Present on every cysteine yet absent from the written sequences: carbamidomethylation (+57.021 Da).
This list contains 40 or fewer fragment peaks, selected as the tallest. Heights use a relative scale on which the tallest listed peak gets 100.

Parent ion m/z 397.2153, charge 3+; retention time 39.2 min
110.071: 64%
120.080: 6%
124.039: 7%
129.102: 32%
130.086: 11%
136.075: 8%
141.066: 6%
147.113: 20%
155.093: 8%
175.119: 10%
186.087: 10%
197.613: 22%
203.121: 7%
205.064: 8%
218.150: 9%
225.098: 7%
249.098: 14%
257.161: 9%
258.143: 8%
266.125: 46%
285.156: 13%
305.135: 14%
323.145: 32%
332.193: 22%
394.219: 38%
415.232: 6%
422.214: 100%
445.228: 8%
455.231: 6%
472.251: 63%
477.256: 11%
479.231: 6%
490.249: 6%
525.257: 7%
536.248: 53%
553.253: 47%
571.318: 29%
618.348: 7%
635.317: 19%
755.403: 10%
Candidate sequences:
  LPSHHGLTEAK [0.99]
Molecular formula: C52H84N16O16 | Monoisotopic mass: 1188.6251 Da | Precursor mass error: -0.9 ppm | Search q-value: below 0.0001 | From protein: Phosphatidylinositol-3,5-bisphosphate 3-phosphatase MTMR14 (Mtmr14, Q8VEL2) | Residues: 499-509
Assignments: 147.113 is y1; 218.150 is y2; 618.348 is y6; 755.403 is y7; 490.249 is y9 2+; 129.102 is y1-H2O; 130.086 is y1-NH3; 110.071 is Imm-H

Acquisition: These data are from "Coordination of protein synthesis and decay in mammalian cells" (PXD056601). Sample species: Mus musculus. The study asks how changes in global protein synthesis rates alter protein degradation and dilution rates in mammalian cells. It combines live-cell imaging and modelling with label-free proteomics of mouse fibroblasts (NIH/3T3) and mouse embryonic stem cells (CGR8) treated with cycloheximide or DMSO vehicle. Protein cleavage by trypsin. Instrument and fragmentation method: Orbitrap Exploris 480, HCD.